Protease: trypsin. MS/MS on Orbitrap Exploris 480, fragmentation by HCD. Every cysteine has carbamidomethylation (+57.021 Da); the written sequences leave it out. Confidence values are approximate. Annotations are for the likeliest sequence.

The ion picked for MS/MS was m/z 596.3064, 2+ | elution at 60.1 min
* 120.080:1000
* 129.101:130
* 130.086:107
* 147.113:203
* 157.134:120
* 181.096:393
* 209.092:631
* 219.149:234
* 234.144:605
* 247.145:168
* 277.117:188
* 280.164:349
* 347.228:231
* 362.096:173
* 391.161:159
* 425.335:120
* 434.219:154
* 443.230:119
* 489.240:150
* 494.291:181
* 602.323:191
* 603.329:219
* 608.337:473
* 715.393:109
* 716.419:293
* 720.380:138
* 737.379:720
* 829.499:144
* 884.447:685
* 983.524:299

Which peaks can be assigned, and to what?
mz,ion
120.080,immonium F
737.379,y6
884.447,y7
209.092,b2
234.144,y2
608.337,y5
181.096,a2
280.164,a3
983.524,y8
219.149,int. VF-CO
347.228,y3
147.113,y1
277.117,int. FE
494.291,y4
247.145,int. VF
391.161,int. FEN
434.219,y7-NH3^2+
129.101,y1-H2O
130.086,y1-NH3

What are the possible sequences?
(-17.03)-QPVFENFLSK (99%)

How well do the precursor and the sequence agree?
Error +0.9 ppm vs. calculated m/z 596.3059.

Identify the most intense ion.
Identity of m/z 120.080: immonium F - the immonium ion of phenylalanine.